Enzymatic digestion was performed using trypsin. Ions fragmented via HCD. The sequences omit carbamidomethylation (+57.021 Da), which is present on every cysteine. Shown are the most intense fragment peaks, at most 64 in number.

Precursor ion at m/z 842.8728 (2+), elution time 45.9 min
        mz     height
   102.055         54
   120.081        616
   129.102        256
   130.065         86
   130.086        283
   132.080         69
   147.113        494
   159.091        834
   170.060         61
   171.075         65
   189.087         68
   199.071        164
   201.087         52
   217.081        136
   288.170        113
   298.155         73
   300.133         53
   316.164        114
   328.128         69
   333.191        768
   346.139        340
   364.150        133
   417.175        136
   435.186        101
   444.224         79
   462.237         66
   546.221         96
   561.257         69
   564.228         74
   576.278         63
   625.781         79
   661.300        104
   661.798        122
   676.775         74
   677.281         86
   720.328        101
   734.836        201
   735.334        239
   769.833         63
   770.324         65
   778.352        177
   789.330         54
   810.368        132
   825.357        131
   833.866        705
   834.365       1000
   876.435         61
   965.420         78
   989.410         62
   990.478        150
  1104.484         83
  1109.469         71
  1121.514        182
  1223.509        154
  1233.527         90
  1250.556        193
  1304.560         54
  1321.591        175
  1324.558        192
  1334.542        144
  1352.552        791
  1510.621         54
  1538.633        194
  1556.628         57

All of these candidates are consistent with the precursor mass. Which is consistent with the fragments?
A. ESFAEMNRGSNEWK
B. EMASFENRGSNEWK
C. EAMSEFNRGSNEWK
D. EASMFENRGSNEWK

A, peptide ESFAEMNRGSNEWK.

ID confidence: 99%
Annotated peaks:
  147.113 y_1
  333.191 y_2
  462.237 y_3
  576.278 y_4
  720.328 y_6
  876.435 y_7
  990.478 y_8
  1121.514 y_9
  561.257 y_9++
  1250.556 y_10
  625.781 y_10++
  1321.591 y_11
  661.300 y_11++
  734.836 y_12++
  778.352 y_13++
  217.081 b_2
  364.150 b_3
  435.186 b_4
  564.228 b_5
  965.420 b_8
  1109.469 b_10
  1223.509 b_11
  1352.552 b_12
  676.775 b_12++
  1538.633 b_13
  129.102 y_1-H2O
  130.086 y_1-NH3
  316.164 y_2-NH3
  444.224 y_3-H2O
  1104.484 y_9-NH3
  1233.527 y_10-NH3
  1304.560 y_11-NH3
  199.071 b_2-H2O
  346.139 b_3-H2O
  417.175 b_4-H2O
  546.221 b_5-H2O
  1334.542 b_12-H2O
  102.055 a_1
  189.087 a_2
  1324.558 a_12
  833.866 precursor-H2O++
  834.365 precursor-NH3++
  201.087 internal AE
  120.081 F immonium
  159.091 W immonium
  661.798 y_11++ isotope
  677.281 b_12++ isotope
  735.334 y_12++ isotope